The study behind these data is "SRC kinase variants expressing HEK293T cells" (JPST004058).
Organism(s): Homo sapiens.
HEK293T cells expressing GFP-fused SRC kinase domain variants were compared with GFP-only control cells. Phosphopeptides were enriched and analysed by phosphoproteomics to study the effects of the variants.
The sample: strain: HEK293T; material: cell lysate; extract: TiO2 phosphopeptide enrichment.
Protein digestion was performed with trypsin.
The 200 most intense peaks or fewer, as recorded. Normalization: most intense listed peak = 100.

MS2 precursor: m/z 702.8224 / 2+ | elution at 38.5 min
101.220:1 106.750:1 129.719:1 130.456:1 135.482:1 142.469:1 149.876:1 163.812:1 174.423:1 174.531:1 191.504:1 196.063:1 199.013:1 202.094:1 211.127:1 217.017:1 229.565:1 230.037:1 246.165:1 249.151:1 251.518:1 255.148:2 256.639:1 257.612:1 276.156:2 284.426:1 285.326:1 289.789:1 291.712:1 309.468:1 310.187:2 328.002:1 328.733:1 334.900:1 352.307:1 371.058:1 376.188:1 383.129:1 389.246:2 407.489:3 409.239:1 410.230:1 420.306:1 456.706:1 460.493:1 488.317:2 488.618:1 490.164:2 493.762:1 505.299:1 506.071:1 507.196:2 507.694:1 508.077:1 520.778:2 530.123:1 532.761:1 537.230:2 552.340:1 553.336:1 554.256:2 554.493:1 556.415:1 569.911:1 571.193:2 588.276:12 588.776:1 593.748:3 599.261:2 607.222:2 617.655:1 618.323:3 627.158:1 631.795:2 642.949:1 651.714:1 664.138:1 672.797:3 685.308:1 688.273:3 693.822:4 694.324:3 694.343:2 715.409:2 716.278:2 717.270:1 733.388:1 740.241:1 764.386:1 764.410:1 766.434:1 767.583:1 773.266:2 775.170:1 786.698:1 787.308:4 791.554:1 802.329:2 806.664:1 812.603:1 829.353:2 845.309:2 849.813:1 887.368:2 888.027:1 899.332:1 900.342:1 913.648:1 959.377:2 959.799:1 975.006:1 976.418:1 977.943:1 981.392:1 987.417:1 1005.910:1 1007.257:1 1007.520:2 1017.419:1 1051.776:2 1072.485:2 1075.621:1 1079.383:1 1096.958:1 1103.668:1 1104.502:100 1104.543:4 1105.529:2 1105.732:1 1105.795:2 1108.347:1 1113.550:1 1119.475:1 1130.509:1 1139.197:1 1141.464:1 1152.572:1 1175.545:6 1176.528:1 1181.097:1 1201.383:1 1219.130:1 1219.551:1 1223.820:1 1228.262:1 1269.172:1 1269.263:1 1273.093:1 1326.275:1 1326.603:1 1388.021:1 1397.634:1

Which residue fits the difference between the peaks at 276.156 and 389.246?
The peaks are 113.090 apart, matching leucine or isoleucine (L/I) with residue mass 113.084.

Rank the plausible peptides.
AASAPY[Phospho]FEVLEK, probability 99%

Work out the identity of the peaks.
y8+ (1104.502), y9++ (588.276), y9+ (1175.545), precursor-H2O++ (693.822), precursor-H2O++ isotope (694.324), y2+ (276.156), int. PY[Phospho]FEV (716.278), int. PY[Phospho]FEVL (829.353), y3+ (389.246), y4+ (488.317), y10++ (631.795), y6+ (764.410), y9++ isotope (588.776), b8-H2O+ (899.332), int. FEV (376.188)

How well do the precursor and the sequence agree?
Calculation gives m/z 702.8260, hence an error of -5.1 ppm.